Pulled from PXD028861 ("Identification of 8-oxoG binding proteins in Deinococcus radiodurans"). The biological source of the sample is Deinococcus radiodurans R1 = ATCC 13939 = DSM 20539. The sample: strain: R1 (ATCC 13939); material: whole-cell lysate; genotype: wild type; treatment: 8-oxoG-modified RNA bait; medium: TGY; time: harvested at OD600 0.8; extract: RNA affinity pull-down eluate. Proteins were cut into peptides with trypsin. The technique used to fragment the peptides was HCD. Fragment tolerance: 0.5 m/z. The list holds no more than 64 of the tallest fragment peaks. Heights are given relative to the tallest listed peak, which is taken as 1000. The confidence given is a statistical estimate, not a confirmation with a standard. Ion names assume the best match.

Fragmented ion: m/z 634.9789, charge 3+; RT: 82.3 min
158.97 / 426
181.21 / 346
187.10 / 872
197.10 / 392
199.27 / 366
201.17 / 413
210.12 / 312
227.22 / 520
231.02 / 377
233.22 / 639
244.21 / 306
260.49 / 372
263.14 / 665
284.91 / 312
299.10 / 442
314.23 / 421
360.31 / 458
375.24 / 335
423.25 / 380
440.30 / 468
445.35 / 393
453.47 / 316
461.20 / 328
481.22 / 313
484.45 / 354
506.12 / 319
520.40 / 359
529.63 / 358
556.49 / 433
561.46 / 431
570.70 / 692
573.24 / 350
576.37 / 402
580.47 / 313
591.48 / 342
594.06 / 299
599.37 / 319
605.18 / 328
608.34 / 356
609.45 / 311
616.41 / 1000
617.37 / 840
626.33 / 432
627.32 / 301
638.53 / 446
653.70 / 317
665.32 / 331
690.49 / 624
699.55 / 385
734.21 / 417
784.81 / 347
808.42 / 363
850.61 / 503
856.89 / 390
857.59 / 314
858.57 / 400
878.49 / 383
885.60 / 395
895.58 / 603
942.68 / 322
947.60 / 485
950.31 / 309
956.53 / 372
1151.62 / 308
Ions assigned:
  360.31 y3 +VNK
  461.20 y4 +T
  608.34 y5 +F
  850.61 y7 +EL
  947.60 y8 +P
  201.17 b2 +EA
  227.22 b4^2 +DH
  956.53 b9
Candidate: EADHVEGFAPELFTVNK - 0.99
Modifications: none; Monoisotopic mass: 1901.9159 Da; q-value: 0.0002; Protein: Proline--tRNA ligase (proS, Q9RUW4)